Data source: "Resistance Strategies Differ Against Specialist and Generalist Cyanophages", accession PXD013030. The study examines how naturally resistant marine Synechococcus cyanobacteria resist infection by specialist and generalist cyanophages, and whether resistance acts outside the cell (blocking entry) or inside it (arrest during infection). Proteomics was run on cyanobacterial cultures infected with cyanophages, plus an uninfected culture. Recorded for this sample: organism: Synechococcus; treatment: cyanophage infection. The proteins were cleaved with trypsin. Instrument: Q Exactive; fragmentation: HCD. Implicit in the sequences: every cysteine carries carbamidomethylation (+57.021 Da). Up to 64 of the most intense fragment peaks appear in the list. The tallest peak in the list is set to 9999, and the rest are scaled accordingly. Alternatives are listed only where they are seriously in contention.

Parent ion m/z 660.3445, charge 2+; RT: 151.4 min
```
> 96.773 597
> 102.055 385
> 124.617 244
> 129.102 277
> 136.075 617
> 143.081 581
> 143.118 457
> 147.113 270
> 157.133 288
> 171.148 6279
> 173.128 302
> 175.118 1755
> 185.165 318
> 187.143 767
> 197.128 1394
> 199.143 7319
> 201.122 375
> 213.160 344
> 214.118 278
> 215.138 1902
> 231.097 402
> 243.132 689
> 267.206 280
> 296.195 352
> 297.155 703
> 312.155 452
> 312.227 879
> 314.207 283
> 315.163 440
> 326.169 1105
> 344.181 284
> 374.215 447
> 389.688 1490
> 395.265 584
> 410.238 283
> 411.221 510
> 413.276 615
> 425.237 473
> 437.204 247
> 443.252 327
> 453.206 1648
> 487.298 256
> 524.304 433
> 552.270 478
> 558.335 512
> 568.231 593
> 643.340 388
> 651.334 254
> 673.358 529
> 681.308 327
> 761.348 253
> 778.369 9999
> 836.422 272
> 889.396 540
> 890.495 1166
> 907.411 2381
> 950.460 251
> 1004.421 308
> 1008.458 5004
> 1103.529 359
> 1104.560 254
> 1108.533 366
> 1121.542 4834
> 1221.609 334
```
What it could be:
  VVLTEPLDYDR - 0.99
Mods: none; Calculated monoisotopic mass: 1318.6769 Da; Precursor error: -1.8 ppm; Backbone bonds with an ion: 7 of 10; Neutral mass: 1318.674 Da
Fragment matches:
y1 +R 175.118
y3 +YD 453.206
y4 +D 568.231
y6 +PL 778.369
y6++ 389.688
y7 +E 907.411
y8 +T 1008.458
y9 +L 1121.542
b2 +VV 199.143
b3 +L 312.227
b4 +T 413.276
y6-NH3 761.348
y7-H2O 889.396
y9-H2O 1103.529
y9-H2O++ 552.270
b4-H2O 395.265
b5-H2O 524.304
a2 171.148
p-H2O++ 651.334
internal VL-CO 185.165
internal LT-CO 187.143
internal LT-H2O 197.128
internal VL 213.160
internal LT 215.138
internal TE 231.097
internal VLT-H2O 296.195
internal VLT 314.207
internal PLD 326.169
internal LTE 344.181
immonium E 102.055
immonium Y 136.075